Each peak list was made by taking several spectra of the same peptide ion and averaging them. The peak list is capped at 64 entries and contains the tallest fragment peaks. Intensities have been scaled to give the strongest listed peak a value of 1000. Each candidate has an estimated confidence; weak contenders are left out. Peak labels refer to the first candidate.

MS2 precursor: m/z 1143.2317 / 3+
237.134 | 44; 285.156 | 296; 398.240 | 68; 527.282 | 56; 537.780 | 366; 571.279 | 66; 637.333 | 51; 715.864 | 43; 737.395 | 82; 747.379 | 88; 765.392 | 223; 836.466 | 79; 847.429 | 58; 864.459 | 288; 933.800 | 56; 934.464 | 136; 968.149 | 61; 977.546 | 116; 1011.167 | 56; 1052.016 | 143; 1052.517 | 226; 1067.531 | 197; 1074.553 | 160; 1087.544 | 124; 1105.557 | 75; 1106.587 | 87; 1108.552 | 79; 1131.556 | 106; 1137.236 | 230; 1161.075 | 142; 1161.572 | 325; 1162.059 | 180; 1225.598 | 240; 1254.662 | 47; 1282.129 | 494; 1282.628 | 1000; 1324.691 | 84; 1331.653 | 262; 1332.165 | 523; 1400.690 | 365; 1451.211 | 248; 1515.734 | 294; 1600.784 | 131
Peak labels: 1074.553 [y9]; 537.780 [y9^2]; 1052.517 [y18^2]; 1161.572 [y20^2]; 1282.628 [y22^2]; 1332.165 [y23^2]; 1400.690 [y24^2]; 1451.211 [y25^2]; 1515.734 [y26^2]; 1600.784 [y28^2]; 1067.531 [y28^3]; 285.156 [b3]; 398.240 [b4]; 527.282 [b5]; 765.392 [b7]; 864.459 [b8]; 977.546 [b9]; 1106.587 [b10]; 1324.691 [b12]; 747.379 [b7-H2O]; 847.429 [b8-NH3]; 737.395 [a7]; 836.466 [a8]; 1137.236 [p-H2O^3]; 237.134 [internal HV]; 1162.059 [y20^2 M+1]
Plausible peptides: {"NLGIETHVIEFAPMLMAEQ(+0.98)LDQMGGEQLRR": "80%", "none of these": "20%"}

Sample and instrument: Organism: Escherichia coli. Which fragmentation method? HCD.